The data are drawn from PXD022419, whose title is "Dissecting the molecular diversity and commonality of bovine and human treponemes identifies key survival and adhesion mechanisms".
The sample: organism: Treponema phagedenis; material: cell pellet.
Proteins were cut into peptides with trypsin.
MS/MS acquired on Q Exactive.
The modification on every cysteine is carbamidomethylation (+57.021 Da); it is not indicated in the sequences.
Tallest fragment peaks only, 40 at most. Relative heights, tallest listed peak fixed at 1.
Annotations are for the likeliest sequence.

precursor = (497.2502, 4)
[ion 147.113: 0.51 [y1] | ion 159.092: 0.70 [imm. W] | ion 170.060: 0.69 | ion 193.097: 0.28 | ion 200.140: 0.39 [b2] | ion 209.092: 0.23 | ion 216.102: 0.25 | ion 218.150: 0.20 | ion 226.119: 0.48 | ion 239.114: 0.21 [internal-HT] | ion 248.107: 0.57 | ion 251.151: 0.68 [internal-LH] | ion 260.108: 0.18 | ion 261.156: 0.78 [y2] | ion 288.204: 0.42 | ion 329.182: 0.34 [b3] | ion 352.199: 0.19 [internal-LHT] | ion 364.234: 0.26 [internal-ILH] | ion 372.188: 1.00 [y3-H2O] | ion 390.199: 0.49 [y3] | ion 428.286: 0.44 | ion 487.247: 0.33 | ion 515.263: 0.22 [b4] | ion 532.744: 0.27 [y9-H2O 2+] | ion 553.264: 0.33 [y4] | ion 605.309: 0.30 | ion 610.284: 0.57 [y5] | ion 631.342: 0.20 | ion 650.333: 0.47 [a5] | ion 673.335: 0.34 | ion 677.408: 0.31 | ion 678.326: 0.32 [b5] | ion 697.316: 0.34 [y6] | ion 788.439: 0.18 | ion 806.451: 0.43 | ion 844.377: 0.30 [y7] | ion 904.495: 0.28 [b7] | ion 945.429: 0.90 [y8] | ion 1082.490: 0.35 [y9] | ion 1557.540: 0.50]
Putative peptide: AKEWYILHTFSGYENK
Certainty: high, 99%
Modifications: none | Elemental formula: C94H132N22O26 | Precursor error: +1.7 ppm | Explained intensity: 61% | Backbone bonds with an ion: 13 of 15 | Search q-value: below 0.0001 | Protein: Transcription termination/antitermination protein NusG (nusG, A0A0B7GX15) | Precursor neutral mass: 1984.972 Da | Stretches of unproven order: A1-K2